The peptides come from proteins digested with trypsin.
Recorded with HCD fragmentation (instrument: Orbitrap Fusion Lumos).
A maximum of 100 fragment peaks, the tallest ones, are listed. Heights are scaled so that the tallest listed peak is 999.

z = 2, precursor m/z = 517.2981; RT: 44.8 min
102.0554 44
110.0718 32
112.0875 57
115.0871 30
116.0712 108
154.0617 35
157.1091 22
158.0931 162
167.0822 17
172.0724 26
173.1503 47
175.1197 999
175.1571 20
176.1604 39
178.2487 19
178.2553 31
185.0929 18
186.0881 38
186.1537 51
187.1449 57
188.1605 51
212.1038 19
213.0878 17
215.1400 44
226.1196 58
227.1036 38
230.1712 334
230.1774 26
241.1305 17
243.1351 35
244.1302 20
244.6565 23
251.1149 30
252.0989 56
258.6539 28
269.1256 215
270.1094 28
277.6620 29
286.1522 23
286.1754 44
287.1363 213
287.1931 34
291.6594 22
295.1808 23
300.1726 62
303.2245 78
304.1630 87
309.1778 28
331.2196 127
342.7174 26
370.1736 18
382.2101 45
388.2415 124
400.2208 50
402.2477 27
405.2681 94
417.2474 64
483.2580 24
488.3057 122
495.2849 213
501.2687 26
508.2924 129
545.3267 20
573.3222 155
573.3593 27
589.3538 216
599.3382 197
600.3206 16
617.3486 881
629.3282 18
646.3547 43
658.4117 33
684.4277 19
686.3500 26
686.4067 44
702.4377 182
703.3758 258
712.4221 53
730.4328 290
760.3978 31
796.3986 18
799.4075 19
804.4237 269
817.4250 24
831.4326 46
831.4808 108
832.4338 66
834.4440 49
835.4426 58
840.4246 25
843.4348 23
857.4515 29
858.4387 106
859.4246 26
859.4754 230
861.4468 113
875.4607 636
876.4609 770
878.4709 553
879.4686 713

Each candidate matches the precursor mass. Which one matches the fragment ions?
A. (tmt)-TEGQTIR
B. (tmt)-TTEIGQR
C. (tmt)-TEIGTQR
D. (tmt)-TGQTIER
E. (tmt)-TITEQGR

(tmt)-TGQTIER, choice D. Matches (b and y ions) = 4 for A, 4 for B, 4 for C, 10 for D and 4 for E.

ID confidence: 98%
Assignments: 102.0554: imm(E), 112.0875: imm(R-NH3), 157.1091: y1-H2O, 158.0931: y1-NH3, 175.1197: y1, 230.1712: tag ion, 286.1522: y2-H2O, 287.1363: y2-NH3, 303.2245: a1, 304.1630: y2, 331.2196: b1, 388.2415: b2, 400.2208: y3-NH3, 417.2474: y3, 488.3057: a3, 501.2687: y4-NH3, 508.2924: parent-H2O 2+, 589.3538: a4, 599.3382: b4-H2O, 600.3206: b4-NH3, 617.3486: b4, 629.3282: y5-NH3, 646.3547: y5, 686.3500: y6-NH3, 702.4377: a5, 703.3758: y6, 712.4221: b5-H2O, 730.4328: b5, 831.4808: a6, 859.4754: b6